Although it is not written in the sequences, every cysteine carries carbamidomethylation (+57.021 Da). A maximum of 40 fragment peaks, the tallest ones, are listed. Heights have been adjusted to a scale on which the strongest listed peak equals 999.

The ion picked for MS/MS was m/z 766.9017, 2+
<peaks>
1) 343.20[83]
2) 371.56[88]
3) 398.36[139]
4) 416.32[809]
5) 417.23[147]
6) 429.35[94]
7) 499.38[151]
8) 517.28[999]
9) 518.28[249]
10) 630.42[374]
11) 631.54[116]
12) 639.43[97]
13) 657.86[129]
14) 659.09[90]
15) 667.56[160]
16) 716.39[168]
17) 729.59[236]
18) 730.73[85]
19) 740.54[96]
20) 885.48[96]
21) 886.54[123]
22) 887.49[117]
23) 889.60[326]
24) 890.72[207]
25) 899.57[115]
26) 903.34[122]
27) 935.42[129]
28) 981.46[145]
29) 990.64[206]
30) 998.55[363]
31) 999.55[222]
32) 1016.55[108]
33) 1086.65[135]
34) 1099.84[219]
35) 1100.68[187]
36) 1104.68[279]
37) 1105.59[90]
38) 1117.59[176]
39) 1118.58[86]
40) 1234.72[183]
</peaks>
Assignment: SIVENTCVITPTAK - 99%
Modifications: only the fixed ones; Chemical formula: C65H113N17O23S; Calculated monoisotopic mass: 1531.7916 Da; Bonds covered: 7 of 13; Neutral mass: 1531.789 Da; Cleavage: one end was not made by the enzyme; Order taken from the database: S1-E4, P11-K14
Peak annotations:
<peaks>
1) 343.20[83] [?]
2) 371.56[88] [?]
3) 398.36[139] [y4-H2O]
4) 416.32[809] [y4]
5) 417.23[147] [y4 M+1]
6) 429.35[94] [b4]
7) 499.38[151] [y5-H2O]
8) 517.28[999] [y5]
9) 518.28[249] [y5 M+1]
10) 630.42[374] [y6]
11) 631.54[116] [y6 M+1]
12) 639.43[97] [?]
13) 657.86[129] [?]
14) 659.09[90] [?]
15) 667.56[160] [?]
16) 716.39[168] [?]
17) 729.59[236] [y7]
18) 730.73[85] [y7 M+1]
19) 740.54[96] [?]
20) 885.48[96] [b8-H2O]
21) 886.54[123] [b8-NH3]
22) 887.49[117] [?]
23) 889.60[326] [y8]
24) 890.72[207] [y8 M+1]
25) 899.57[115] [?]
26) 903.34[122] [?]
27) 935.42[129] [?]
28) 981.46[145] [?]
29) 990.64[206] [y9]
30) 998.55[363] [b9-H2O]
31) 999.55[222] [?]
32) 1016.55[108] [b9]
33) 1086.65[135] [y10-H2O]
34) 1099.84[219] [?]
35) 1100.68[187] [?]
36) 1104.68[279] [y10]
37) 1105.59[90] [y10 M+1]
38) 1117.59[176] [b10]
39) 1118.58[86] [b10 M+1]
40) 1234.72[183] [?]
</peaks>

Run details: Biological source: Sus scrofa domesticus. Digestion enzyme: trypsin. The mass spectrometer used was LTQ Orbitrap Velos, with CID as the fragmentation method. Expect fragment mass errors of up to 0.5 m/z.